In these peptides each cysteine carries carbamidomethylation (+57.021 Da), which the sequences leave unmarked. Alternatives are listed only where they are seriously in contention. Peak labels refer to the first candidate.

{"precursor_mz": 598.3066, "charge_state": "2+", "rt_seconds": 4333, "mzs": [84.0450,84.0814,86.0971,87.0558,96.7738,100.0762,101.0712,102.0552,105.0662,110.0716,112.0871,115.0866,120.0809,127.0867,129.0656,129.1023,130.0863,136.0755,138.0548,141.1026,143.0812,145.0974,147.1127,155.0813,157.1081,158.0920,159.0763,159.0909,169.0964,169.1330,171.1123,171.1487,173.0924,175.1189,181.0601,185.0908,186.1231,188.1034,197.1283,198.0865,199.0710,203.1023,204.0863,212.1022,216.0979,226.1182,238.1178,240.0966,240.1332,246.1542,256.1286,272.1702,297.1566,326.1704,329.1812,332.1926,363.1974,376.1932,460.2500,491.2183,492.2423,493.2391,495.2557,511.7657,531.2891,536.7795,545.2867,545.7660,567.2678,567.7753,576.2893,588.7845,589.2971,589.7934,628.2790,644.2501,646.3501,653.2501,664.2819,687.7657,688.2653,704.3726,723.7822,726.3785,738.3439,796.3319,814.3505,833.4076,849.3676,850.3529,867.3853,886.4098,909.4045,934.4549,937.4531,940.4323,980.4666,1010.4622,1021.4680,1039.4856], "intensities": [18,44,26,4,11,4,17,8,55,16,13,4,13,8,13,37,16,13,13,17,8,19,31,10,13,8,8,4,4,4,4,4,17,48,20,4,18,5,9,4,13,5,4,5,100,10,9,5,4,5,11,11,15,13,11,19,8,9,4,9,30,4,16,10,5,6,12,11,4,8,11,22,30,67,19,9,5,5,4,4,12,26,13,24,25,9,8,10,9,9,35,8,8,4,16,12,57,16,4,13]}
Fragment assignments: 589.7934 prec-NH3 2+, 175.1189 y1, 589.2971 prec-H2O 2+, 492.2423 y4, 86.0971 L/I immonium, 704.3726 b6, 84.0450 E-H2O immonium, 136.0755 Y immonium, 157.1081 y1-H2O, 112.0871 R-NH3 immonium, 1039.4856 y9, 940.4323 y8, 833.4076 b7, 363.1974 y3, 102.0552 E immonium, 158.0920 y1-NH3, 934.4549 b8, 664.2819 y6
Peptide candidates:
- RVYLGDETSR (0.85)
Modifications: none
Molecular formula: C50H82N16O18
Calculated monoisotopic mass: 1194.5993 Da
Error: -0.5 ppm
Cleavages seen: 7 of 9
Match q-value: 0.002
Measured neutral mass: 1194.599 Da

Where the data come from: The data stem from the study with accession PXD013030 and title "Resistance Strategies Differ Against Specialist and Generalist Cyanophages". Sample details: organism: Synechococcus; treatment: cyanophage infection. enzyme=trypsin. Fragmentation: HCD; instrument: Q Exactive.